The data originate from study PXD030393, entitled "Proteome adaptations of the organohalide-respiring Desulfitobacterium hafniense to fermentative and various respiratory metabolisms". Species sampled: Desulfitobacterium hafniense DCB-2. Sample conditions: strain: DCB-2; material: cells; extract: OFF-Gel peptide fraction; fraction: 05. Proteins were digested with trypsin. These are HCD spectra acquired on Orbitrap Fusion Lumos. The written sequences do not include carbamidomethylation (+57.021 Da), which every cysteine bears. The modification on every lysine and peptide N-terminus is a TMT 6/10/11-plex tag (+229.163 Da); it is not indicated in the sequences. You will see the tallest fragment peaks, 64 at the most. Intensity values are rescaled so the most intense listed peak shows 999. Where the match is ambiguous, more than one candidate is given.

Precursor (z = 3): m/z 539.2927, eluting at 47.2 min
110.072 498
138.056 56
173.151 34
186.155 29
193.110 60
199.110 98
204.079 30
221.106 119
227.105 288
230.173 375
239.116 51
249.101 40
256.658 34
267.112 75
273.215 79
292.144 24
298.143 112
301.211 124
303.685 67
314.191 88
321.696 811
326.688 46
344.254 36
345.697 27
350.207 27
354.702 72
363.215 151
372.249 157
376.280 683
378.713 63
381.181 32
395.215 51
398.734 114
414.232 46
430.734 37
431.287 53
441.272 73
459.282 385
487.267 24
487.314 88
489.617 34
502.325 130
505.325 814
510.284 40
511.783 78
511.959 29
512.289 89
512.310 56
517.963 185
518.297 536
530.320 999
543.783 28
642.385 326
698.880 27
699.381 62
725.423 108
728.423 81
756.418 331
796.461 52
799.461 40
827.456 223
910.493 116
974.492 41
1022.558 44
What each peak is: 110.07 imm H; 199.11 int. PE-CO; 227.11 int. PE; 230.17 intact tag; 239.12 int. HE-CO; 249.10 int. HE-H2O; 267.11 int. HE; 273.22 a1; 298.14 int. APE; 301.21 b1; 321.70 y3(2+); 344.25 a2; 363.22 y4-CH4SO(2+); 372.25 b2; 376.28 y1; 395.22 y4(2+); 398.73 y5-CH4SO(2+); 430.73 y5(2+); 431.29 a3; 441.27 b3-H2O; 459.28 b3; 487.31 y2-H2O; 502.33 a4; 505.33 y2; 511.78 y7-CH4SO(2+); 512.29 y7-CH4SO(2+)+i; 512.31 b4-H2O; 517.96 precursor-CH4SO(3+); 530.32 b4; 543.78 y7(2+); 642.39 y3; 725.42 y4-CH4SO; 728.42 a6; 756.42 b6; 796.46 y5-CH4SO; 799.46 a7; 827.46 b7; 910.49 b8-CH4SO; 974.49 b8; 1022.56 y7-CH4SO
Hits: {"AASAPEAM[+15.9949]HEK": "high"}
PTMs: oxidation on M8
Calculated mass: 1614.8441 Da
Precursor error: +7.5 ppm
Explained intensity: 83%
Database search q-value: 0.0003
Protein match: Carbon monoxide dehydrogenase (Dhaf_2798, B8FXA3)
Protein's organism: Desulfitobacterium hafniense
Precursor neutral mass: 1614.856 Da
Specificity: one end was not made by the enzyme
Order taken from the database: P5-E6